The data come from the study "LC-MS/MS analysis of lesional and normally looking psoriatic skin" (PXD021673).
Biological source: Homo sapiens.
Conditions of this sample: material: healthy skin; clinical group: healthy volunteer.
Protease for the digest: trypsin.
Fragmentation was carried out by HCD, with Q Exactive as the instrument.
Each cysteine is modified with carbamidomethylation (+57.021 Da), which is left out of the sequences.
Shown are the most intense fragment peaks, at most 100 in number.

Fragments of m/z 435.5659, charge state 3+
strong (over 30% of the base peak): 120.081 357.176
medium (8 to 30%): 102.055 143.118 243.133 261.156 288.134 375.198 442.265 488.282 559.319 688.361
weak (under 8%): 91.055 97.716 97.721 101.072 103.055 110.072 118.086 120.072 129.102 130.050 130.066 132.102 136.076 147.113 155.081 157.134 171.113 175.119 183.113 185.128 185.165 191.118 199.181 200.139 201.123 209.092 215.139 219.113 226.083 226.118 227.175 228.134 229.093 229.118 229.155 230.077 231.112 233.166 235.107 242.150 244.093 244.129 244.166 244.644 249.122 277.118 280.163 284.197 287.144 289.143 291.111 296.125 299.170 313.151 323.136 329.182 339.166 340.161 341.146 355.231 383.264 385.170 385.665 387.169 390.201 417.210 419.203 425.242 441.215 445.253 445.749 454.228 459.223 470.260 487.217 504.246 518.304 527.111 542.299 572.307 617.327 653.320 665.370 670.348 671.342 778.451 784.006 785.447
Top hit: LENLFEALNNK [firm, 99%]
Modifications: none; Chemical formula: C58H93N15O19; Explained intensity: 69%; Backbone bonds with an ion: 9 of 10; Measured neutral mass: 1303.676 Da; Residues the ladder does not order: L1-E2
Assigned peaks:
147.113 → y1
261.156 → y2
375.198 → y3
488.282 → y4
244.644 → y4(2+)
559.319 → y5
280.163 → y5(2+)
688.361 → y6
243.133 → b2
357.176 → b3
470.260 → b4
617.327 → b5
129.102 → y1-H2O
244.129 → y2-NH3
670.348 → y6-H2O
339.166 → b3-H2O
215.139 → a2
329.182 → a3
442.265 → a4
157.134 → internal-AL-CO
185.128 → internal-AL
200.139 → internal-NL-CO
226.083 → internal-EN-H2O
228.134 → internal-NL
229.093 → internal-NN
244.093 → internal-EN
249.122 → internal-FE-CO
277.118 → internal-FE
299.170 → internal-ALN
390.201 → internal-LFE
504.246 → internal-ENLF
102.055 → immonium E
120.081 → immonium F